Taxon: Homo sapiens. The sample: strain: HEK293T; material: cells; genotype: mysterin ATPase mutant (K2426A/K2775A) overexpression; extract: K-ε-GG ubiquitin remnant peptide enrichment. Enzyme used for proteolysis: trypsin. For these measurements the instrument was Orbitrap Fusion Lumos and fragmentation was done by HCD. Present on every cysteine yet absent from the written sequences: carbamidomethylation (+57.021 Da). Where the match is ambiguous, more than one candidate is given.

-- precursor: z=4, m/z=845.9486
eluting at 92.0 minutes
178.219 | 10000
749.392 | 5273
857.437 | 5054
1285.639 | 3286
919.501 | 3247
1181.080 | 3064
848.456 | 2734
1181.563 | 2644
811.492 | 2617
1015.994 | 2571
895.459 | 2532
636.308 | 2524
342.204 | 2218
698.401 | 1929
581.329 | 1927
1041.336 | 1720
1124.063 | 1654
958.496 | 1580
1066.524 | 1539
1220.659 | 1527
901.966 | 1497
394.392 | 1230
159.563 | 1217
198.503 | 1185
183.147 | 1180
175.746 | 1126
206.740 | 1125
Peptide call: EKDILVLPLDLTDTGSHEAATK[+114.0429]AVLQEFGR
Match probability: 0.90
Other candidates: none found
PTMs: a diglycine remnant of ubiquitin on K22; Elemental formula: C148H242N40O50; Calculated monoisotopic mass: 3379.7623 Da; Mass error: +0.9 ppm; Bonds covered: 10 of 29; Protein match: Dehydrogenase/reductase SDR family member 7 (DHRS7, Q9Y394); Observed mass: 3379.765 Da; Stretches of unproven order: E1-V6, P8-L11, T14-T21, Q26-R30
Labelled peaks:
  342.20 internal DIL
  581.33 y9^2
  636.31 y5
  698.40 b6
  749.39 y6
  811.49 b7
  848.46 y7
  857.44 y23^3
  919.50 y8
  958.50 y17^2
  1015.99 y18^2
  1066.52 y19^2
  1285.64 y23^2